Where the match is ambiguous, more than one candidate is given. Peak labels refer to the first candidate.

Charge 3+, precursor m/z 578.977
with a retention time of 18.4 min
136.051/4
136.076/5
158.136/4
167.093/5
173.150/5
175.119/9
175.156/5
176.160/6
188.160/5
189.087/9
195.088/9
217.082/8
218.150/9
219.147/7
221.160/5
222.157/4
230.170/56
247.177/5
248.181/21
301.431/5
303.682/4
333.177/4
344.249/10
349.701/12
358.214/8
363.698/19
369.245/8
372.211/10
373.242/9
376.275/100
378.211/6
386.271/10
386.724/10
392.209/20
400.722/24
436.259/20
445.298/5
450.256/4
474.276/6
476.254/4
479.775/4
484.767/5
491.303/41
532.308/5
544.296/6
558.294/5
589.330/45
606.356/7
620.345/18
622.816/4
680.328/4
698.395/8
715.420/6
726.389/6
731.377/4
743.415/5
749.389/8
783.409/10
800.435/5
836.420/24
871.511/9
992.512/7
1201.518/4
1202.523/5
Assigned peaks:
136.076 immonium Y
167.093 int. GH-CO
189.087 int. SE-CO
195.088 int. GH
217.082 int. SE
230.170 intact tag
303.682 b3++
363.698 b4-NH3++
372.211 b4++
376.275 y1
386.271 b1
392.209 b5-NH3++
400.722 b5++
450.256 b6++
474.276 y2-NH3
484.767 b7-H2O++
491.303 y2
532.308 b2-NH3
558.294 b8++
589.330 b3-NH3
606.356 b3
620.345 y3
622.816 b9++
680.328 b10++
715.420 a4
726.389 b4-NH3
731.377 y4-H2O
743.415 b4
749.389 y4
783.409 b5-NH3
800.435 b5
836.420 y5
992.512 y7
Peptide candidates: {"[TMT6plex]-RYGHGVSEEDK[TMT6plex]": "99%"}
Mods: a TMT 6/10/11-plex tag on the N-terminus and a TMT 6/10/11-plex tag on K11; Share of listed intensity explained: 69%; Bonds covered: 9 of 10; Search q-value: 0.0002; Protein match: Contactin-1 (Cntn1, P12960); Residues: 27-37; Organism: Mus musculus

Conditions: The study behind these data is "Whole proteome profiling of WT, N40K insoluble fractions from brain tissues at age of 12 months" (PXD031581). Sample from Mus musculus. Proteolytic enzyme: trypsin. Mass spectrometer Q Exactive HF, fragmentation HCD.